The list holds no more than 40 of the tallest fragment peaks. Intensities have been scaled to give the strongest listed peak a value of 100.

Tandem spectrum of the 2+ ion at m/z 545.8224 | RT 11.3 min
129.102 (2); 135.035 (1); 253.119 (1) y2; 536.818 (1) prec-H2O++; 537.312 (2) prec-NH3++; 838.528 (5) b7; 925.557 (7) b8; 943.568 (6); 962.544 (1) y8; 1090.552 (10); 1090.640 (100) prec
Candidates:
1. KKRPKAESF: 0.90
Theoretical neutral mass: 1089.6295 Da
Matched intensity: 86%
Backbone bonds with an ion: 3 of 8
From protein: Acylamino-acid-releasing enzyme (APEH, P13798)
Protein's organism: Homo sapiens
Observed mass: 1089.630 Da
Order not shown by the fragments: K2-E7

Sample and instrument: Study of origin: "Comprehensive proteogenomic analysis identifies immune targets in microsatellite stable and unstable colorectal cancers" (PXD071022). The specimen is from Homo sapiens. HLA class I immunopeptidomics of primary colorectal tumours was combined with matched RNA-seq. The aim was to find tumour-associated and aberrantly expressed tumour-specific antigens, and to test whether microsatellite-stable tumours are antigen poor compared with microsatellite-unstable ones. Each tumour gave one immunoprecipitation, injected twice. Experimental condition: material: primary tumor tissue (colon); clinical group: colorectal adenocarcinoma; extract: HLA class I peptides (W6/32 immunoprecipitation). There was no protease digestion in this experiment. Instrument used: Orbitrap Ascend.